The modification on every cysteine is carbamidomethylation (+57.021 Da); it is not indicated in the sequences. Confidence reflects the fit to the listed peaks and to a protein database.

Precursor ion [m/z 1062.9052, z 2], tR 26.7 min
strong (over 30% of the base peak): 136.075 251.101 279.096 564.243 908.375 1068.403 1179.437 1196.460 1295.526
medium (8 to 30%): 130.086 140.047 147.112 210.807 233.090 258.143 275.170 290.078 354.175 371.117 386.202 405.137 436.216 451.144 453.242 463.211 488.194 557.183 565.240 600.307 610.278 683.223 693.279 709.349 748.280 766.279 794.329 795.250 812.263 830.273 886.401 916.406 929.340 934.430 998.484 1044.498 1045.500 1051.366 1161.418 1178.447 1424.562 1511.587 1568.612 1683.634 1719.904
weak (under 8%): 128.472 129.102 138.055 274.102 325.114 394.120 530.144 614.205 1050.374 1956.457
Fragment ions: y1 = 147.112, y2 = 275.170, y4 = 564.243, y5 = 693.279, y6 = 794.329, y7 = 908.375, y8 = 1068.403, y9 = 1196.460, y10 = 1295.526, y11 = 1424.562, y12 = 1511.587, y13 = 1568.612, y14 = 1683.634, b2 = 279.096, b4 = 557.183, b5 = 614.205, b7 = 830.273, b8 = 929.340, y1-H2O = 129.102, y1-NH3 = 130.086, y2-NH3 = 258.143, y3-H2O = 386.202, y8-H2O = 1050.374, y8-NH3 = 1051.366, y9-H2O = 1178.447, y9-NH3 = 1179.437, b6-H2O = 683.223, b7-H2O = 812.263, a2 = 251.101, internal-GSE = 274.102, internal-EC = 290.078, internal-DYD = 394.120, internal-DYDG = 451.144, Imm-Y = 136.075
Shortlist:
1. YDYDGSEVQCNTECEQK: 99%
Mods: only the fixed ones; Calculated mass: 2123.8048 Da; Precursor mass error: -4.2 ppm; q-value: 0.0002; Specificity: one end was not made by the enzyme

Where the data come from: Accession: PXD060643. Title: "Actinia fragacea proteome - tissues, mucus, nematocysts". organism=Actinia fragacea. Recorded for this sample: extract: SDT buffer protein extract, trypsin digest. Proteolytic enzyme: trypsin. The mass spectrometer was Q Exactive HF.